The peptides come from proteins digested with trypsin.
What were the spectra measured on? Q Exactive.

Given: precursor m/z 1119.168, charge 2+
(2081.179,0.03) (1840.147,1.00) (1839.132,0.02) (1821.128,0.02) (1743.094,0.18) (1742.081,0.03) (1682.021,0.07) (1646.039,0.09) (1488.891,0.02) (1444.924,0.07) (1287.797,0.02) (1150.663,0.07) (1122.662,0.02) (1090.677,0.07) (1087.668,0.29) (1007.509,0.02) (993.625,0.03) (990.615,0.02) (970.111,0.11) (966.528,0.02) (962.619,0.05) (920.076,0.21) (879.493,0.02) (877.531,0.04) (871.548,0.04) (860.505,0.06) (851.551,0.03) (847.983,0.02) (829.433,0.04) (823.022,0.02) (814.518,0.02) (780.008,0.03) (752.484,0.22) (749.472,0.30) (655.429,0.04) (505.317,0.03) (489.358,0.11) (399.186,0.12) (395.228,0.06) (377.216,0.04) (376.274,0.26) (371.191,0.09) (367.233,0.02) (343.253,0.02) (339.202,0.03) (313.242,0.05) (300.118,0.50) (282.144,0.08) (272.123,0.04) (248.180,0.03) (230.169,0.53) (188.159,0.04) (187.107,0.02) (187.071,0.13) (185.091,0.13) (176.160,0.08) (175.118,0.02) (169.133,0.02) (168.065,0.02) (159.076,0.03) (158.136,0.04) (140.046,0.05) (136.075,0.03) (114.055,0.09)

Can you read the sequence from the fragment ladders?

The neutral mass of the precursor (m/z 1119.168, 2+) is 2236.321 Da.

y ions: C-terminus first, starting mass water plus a proton (19.018):
y1 376.274: +357.256 = K(+229.16)
y2 489.358: +113.084 = L/I
y4 749.472: +260.114 = maybe L/I + M(+15.99), or P + Y; order not shown
y5 877.531: +128.059 = Q
y6 990.615: +113.084 = L/I
y7 1087.668: +97.053 = P
y8 1444.924: +357.256 = K(+229.16)
y 1742.081: +297.157 = a gap, not read here
y 1839.132: +97.051 = P
Subtracting the last y ion from MH+: 398.20 = a gap, not read here

Series: b; read from: N-terminus; start: a proton (1.007):
b1 114.055: +113.048 = A with the terminal +42.01
b2 185.091: +71.036 = A
b3 300.118: +115.027 = D
b4 399.186: +99.068 = V
b 1150.663: +751.477 = a gap, not read here

Result: (+42.01)-AADVP{297.157}K(+229.16)PLQ{260.114}LK(+229.16), incomplete where a mass is shown. Read L as L or I.

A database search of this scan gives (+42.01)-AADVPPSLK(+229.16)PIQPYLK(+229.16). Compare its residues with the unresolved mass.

- PSL: calculated 297.169, observed 297.157
- PY: calculated 260.116, observed 260.114
Its calculated mass is 2236.324 Da, and the precursor gives 2236.321.

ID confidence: 0.99
Annotated peaks: b1+ (114.055), imm. Y (136.075), int AD-CO (159.076), b2+ (185.091), int AD (187.071), cleaved tag (230.169), a3+ (272.123), int PPS (282.144), b3+ (300.118), int PIQ (339.202), a4+ (371.191), y1+ (376.274), int PPSL (395.228), b4+ (399.186), y2+ (489.358), int PSLK(+229.16) (655.429), y4+ (749.472), int PPSLK(+229.16) (752.484), y10++ (823.022), y5-NH3+ (860.505), y11++ (871.548), y5+ (877.531), y12++ (920.076), y6+ (990.615), y7+ (1087.668), a9+ (1122.662), b9+ (1150.663), y8+ (1444.924), y11+ (1742.081), y12-H2O+ (1821.128), y12+ (1839.132)